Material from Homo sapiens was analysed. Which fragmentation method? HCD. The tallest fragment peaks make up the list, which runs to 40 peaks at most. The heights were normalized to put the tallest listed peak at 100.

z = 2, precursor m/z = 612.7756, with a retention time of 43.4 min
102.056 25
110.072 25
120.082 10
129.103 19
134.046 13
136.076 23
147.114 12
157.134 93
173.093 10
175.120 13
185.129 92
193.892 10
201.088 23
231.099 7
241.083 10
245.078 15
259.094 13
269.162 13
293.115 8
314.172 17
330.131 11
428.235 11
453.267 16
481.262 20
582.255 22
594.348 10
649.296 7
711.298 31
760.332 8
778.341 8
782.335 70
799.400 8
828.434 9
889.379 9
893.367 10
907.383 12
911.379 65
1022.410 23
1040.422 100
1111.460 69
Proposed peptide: LAEQ[Deamidated]AERYED, 99%
Modifications: deamidation on Q4
Share of listed intensity explained: 78%
Taxon: Homo sapiens
Order not fixed by the main ion series: Y8-E9
Matched peaks: 1040.422 -> y(8); 157.134 -> a(2); 185.129 -> b(2); 782.335 -> y(6); 1111.460 -> y(9); 911.379 -> y(7); 711.298 -> y(5); 102.056 -> imm(E); 136.076 -> imm(Y); 1022.410 -> y(8)-H2O; 201.088 -> internal AE; 582.255 -> y(4); 314.172 -> b(3); 245.078 -> y(2)-H2O; 259.094 -> internal EQ[Deamidated]; 134.046 -> y(1); 330.131 -> internal AEQ[Deamidated]; 893.367 -> y(7)-H2O; 173.093 -> internal AE-CO; 241.083 -> internal EQ[Deamidated]-H2O; 799.400 -> b(7); 293.115 -> internal YE; 231.099 -> internal EQ[Deamidated]-CO